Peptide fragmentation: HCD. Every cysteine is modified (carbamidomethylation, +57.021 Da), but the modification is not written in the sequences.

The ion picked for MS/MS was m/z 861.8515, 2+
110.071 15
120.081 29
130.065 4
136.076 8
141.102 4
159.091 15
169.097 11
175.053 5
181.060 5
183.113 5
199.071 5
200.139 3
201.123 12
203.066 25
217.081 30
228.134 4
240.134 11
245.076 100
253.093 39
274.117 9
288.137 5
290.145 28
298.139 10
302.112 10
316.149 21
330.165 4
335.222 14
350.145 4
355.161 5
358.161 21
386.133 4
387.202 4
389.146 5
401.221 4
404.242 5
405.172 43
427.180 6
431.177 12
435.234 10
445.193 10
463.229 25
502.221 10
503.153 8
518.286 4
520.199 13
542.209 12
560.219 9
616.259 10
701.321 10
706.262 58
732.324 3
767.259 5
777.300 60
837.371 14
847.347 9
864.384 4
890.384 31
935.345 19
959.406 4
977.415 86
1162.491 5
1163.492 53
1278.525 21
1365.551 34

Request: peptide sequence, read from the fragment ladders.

The precursor sits at m/z 861.8515 with charge 2+, so the neutral mass is 1721.688 Da.

Series: y; read from: C-terminus; start: water plus a proton (19.018):
y2 290.145: +271.127 = tentatively D + R, order unknown
y3 405.172: +115.027 = D
y4 520.199: +115.027 = D
y ion 706.262: +186.063 = tentatively W, or A + D, or E + G, order unknown
y ion 777.300: +71.038 = A
y ion 890.384: +113.084 = L/I
y ion 977.415: +87.031 = S
y ion 1163.492: +186.077 = W
y ion 1278.525: +115.033 = D
y ion 1365.551: +87.026 = S
Gap from the last y ion to MH+: 357.14 = an unresolved gap

b ladder as read from the N-terminus, with a proton (1.007) as the base:
b2 245.076: +244.069 = tentatively D + E, or M(+15.99) + P, order unknown
b3 358.161: +113.085 = L/I
b4 445.193: +87.032 = S
b5 560.219: +115.026 = D

These steps get as far as <244.069>LSDWSLA<186.063>DD<271.127>, leaving the gaps open. L = Leu or Ile.

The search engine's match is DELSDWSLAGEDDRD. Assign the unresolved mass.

- DE: calculated 244.070, observed 244.069
- GE: calculated 186.064, observed 186.063
- RD: calculated 271.128, observed 271.127
Calculated mass 1721.702 Da; observed 1721.688 Da.

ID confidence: 90%
Annotation: 290.15 (y2); 405.17 (y3); 520.20 (y4); 706.26 (y6); 777.30 (y7); 890.38 (y8); 977.42 (y9); 1163.49 (y10); 1278.53 (y11); 1365.55 (y12); 245.08 (b2); 358.16 (b3); 445.19 (b4); 560.22 (b5); 959.41 (y9-H2O); 427.18 (b4-H2O); 542.21 (b5-H2O); 217.08 (a2); 330.17 (a3); 183.11 (int LS-H2O); 201.12 (int LS); 203.07 (int SD); 274.12 (int WS); 298.14 (int LSD-H2O); 302.11 (int DW); 316.15 (int LSD); 387.20 (int WSL); 389.15 (int SDW); 159.09 (imm. W)